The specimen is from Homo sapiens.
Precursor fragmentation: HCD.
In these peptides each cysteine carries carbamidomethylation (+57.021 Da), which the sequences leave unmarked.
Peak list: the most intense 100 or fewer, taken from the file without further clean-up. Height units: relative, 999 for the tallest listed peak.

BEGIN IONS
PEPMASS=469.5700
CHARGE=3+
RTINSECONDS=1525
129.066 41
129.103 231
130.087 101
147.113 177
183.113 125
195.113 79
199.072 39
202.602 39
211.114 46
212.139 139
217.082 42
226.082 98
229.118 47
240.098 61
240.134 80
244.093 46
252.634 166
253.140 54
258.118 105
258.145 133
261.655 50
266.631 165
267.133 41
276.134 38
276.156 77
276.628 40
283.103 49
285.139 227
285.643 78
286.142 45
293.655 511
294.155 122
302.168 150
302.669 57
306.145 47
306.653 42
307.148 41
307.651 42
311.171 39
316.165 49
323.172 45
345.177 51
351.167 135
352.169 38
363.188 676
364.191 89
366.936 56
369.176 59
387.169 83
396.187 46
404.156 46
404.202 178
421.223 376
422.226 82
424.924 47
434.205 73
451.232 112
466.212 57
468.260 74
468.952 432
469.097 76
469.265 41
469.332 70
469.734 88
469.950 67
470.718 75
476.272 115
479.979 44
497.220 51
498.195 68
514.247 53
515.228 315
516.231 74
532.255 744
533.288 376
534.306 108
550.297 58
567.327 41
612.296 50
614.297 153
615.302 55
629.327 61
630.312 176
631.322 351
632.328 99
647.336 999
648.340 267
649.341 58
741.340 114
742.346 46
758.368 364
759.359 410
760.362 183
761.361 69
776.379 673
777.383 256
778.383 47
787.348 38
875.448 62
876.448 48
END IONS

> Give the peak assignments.
y(1)+ +K = 147.113, y(2)+ +E = 276.156, y(3)+ +S = 363.188, y(4)+ +L = 476.272, y(5)+ +G = 533.288, y(6)+ +N = 647.336, y(7)+ +E = 776.379, y(8)+ +V = 875.448, b(3)++ +KM[Oxidation]Q = 202.602, b(4)+ +Q = 532.255, b(4)++ = 266.631, b(5)+ +V = 631.322, b(5)++ = 316.165, y(1)-H2O+ = 129.103, y(1)-NH3+ = 130.087, y(2)-H2O+ = 258.145, y(3)-H2O+ = 345.177, y(6)-H2O+ = 629.327, y(6)-NH3+ = 630.312, y(7)-H2O+ = 758.368, y(7)-NH3+ = 759.359, b(2)-CH4SO+ = 212.139, b(3)-NH3+ = 387.169, b(4)-CH4SO+ = 468.260, b(4)-H2O+ = 514.247, b(4)-NH3+ = 515.228, b(4)-NH3++ = 258.118, b(5)-CH4SO+ = 567.327, b(5)-NH3+ = 614.297, b(5)-NH3++ = 307.651, internal SE-H2O = 199.072, internal SE = 217.082, internal EN-H2O = 226.082, internal VE = 229.118, internal EN = 244.093, b(4)++ isotope = 267.133, y(3)+ isotope = 364.191, b(4)-CH4SO+ isotope = 469.265, b(4)-NH3+ isotope = 516.231, b(5)-NH3+ isotope = 615.302, b(5)+ isotope = 632.328, y(6)+ isotope = 648.340, y(6)+ 2nd isotope = 649.341, y(7)-NH3+ isotope = 760.362, y(7)-NH3+ 2nd isotope = 761.361, y(7)+ isotope = 777.383, y(7)+ 2nd isotope = 778.383, y(8)+ isotope = 876.448

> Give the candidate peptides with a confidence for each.
1) KM[Oxidation]QQVENGLSEK (99%)

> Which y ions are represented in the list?
y1, y2, y3, y4, y5, y6, y7 and y8.